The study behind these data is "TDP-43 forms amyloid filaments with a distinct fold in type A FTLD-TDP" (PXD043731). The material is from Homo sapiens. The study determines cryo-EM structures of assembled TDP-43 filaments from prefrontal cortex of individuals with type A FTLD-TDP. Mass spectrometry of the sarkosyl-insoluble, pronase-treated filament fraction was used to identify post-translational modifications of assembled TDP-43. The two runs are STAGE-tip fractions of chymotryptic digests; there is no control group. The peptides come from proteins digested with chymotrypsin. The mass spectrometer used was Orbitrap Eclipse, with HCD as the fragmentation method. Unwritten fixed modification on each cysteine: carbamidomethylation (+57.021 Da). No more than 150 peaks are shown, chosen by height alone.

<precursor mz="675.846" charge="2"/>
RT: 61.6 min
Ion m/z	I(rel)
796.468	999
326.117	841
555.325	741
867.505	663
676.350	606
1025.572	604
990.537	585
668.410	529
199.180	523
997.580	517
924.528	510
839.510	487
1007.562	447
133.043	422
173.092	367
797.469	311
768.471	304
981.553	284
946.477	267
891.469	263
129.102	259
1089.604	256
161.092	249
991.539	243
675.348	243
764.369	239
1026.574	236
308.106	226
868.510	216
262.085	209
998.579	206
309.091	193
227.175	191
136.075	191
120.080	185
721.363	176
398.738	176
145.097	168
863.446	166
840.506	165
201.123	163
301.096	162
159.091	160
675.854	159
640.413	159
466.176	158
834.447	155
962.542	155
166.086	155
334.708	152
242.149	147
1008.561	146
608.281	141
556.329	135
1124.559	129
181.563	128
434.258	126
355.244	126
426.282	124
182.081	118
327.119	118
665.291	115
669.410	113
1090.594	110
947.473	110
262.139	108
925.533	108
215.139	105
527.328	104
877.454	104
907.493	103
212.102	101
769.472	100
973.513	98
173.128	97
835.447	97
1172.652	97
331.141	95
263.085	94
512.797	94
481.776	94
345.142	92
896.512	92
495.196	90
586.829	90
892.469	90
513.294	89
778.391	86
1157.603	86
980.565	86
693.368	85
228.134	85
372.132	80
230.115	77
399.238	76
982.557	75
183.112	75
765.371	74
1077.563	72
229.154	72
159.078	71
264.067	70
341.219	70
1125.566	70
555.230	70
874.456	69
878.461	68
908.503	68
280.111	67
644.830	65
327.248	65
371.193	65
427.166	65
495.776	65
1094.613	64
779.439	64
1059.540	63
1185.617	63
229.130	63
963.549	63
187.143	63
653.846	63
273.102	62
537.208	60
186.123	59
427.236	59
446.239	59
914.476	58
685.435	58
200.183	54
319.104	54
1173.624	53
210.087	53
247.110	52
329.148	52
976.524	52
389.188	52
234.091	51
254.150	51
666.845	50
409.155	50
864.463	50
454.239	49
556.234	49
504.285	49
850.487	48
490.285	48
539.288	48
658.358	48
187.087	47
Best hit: RVVAELQAGTCF - 0.99
Formula: C58H95N17O18S
Monoisotopic mass: 1349.6762 Da
Intensity explained: 48%
Bonds covered: 9 of 11
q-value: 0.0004
Protein: 4-trimethylaminobutyraldehyde dehydrogenase (ALDH9A1, P49189)
Location: 433-444
Cleavage: one end was not made by the enzyme
Assignments:
166.086 y1
326.117 y2
427.166 y3
355.244 b3
426.282 b4
555.325 b5
668.410 b6
334.708 b6^2+
796.468 b7
398.738 b7^2+
867.505 b8
434.258 b8^2+
924.528 b9
1025.572 b10
308.106 y2-18
409.155 y3-18
466.176 y4-18
537.208 y5-18
779.439 b7-17
907.493 b9-17
1007.562 b10-18
504.285 b10-18^2+
327.248 a3
527.328 a5
640.413 a6
768.471 a7
839.510 a8
997.580 a10
666.845 precursor-18^2+
212.102 int. AGT-18
230.115 int. AGT
371.193 int. ELQ
120.080 F immonium
133.043 C(cam) immonium
327.119 y2 isotope
399.238 b7^2+ isotope
556.329 b5 isotope
669.410 b6 isotope
769.472 a7 isotope
797.469 b7 isotope
840.506 a8 isotope
868.510 b8 isotope
908.503 b9-17 isotope
925.533 b9 isotope
998.579 a10 isotope
1008.561 b10-18 isotope
1026.574 b10 isotope